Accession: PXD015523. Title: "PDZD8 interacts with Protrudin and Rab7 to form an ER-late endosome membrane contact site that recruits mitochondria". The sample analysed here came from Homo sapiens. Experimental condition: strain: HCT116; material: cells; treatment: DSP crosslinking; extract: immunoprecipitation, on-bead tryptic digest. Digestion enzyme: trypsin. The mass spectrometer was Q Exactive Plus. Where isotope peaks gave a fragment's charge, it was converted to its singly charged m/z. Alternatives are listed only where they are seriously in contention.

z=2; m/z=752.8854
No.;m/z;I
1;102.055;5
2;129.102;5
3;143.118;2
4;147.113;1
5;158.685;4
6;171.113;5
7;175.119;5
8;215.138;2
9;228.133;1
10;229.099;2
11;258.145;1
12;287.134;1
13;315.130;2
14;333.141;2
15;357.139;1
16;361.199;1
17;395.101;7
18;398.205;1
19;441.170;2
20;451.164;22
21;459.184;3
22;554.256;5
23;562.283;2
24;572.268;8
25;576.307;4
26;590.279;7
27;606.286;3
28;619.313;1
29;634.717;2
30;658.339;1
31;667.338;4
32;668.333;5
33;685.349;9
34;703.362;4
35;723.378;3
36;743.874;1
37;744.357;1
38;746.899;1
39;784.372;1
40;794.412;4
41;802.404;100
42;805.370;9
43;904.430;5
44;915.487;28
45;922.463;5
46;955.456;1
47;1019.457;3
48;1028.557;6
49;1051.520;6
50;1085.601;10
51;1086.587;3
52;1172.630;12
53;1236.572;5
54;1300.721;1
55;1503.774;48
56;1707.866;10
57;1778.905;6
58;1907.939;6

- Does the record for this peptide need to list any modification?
  None to report.

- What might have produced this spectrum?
  SSGTSGLLPVEQSSR
Posterior probability: 99%

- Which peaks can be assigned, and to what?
  102.055	Imm-E
143.118	internal GL-CO
171.113	internal GL
175.119	y1
258.145	internal SGL
315.130	b4-H2O
333.141	b4
459.184	b6-H2O
562.283	a7
572.268	b7-H2O
590.279	b7
606.286	y5
685.349	b8-H2O
703.362	b8
743.874	precursor-H2O++
802.404	y7
915.487	y8
1085.601	y10
1172.630	y11

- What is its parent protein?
  cGMP-inhibited 3',5'-cyclic phosphodiesterase 3B (PDE3B, Q13370), residues 441 to 455.

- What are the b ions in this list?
  b4, b7 and b8.

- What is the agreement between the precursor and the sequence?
  The computed m/z is 752.8837; the error is therefore +2.2 ppm.

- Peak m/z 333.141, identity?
  m/z 333.141 is b4: the first 4 residues (SSGT), charge 1+.